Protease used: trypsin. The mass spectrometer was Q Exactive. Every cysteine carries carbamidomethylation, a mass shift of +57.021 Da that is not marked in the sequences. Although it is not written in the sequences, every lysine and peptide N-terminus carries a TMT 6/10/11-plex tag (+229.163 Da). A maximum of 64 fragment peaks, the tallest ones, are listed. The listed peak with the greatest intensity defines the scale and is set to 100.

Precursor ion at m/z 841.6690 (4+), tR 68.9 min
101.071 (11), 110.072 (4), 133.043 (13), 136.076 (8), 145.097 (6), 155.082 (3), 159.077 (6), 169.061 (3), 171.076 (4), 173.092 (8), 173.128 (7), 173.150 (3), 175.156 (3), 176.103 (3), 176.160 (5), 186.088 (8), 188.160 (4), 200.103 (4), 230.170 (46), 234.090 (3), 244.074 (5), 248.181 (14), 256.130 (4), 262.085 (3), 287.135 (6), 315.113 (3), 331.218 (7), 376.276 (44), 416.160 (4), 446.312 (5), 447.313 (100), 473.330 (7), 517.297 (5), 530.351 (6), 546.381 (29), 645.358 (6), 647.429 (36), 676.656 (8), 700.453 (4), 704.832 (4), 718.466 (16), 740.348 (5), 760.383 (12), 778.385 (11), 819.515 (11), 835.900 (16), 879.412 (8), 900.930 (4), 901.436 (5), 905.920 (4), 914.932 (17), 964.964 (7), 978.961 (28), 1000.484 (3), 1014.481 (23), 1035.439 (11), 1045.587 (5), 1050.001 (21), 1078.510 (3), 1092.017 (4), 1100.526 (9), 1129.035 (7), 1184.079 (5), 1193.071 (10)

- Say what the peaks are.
  376.276 [y1], 447.313 [y2], 546.381 [y3], 647.429 [y4], 718.466 [y5], 819.515 [y6], 331.218 [b1], 517.297 [b2], 645.358 [b3], 760.383 [b4], 1035.439 [b6], 778.385 [b8^2], 835.900 [b9^2], 879.412 [b10^2], 914.932 [b11^2], 978.961 [b12^2], 1014.481 [b13^2], 1050.001 [b14^2], 1100.526 [b15^2], 1129.035 [b16^2], 1193.071 [b17^2], 700.453 [y5-18], 905.920 [b11-18^2], 1092.017 [b15-17^2], 145.097 [internal AT-28], 155.082 [internal AT-18], 159.077 [internal SA], 173.092 [internal AT], 186.088 [internal GQ], 200.103 [internal AQ], 234.090 [internal CT-28], 244.074 [internal CT-18], 262.085 [internal CT], 287.135 [internal SAQ], 101.071 [Q immonium], 133.043 [C(cam) immonium], 136.076 [Y immonium], 230.170 [tag ion]

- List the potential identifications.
  - TWQDCDYKDSAQAATGQCTATVAK - 99%

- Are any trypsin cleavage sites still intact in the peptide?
  1; cleavage was missed after K8.

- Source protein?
  Kininogen-2 (KNG2, P01045), residues 89 to 112.

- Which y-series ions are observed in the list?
  y1, y2, y3, y4, y5 and y6.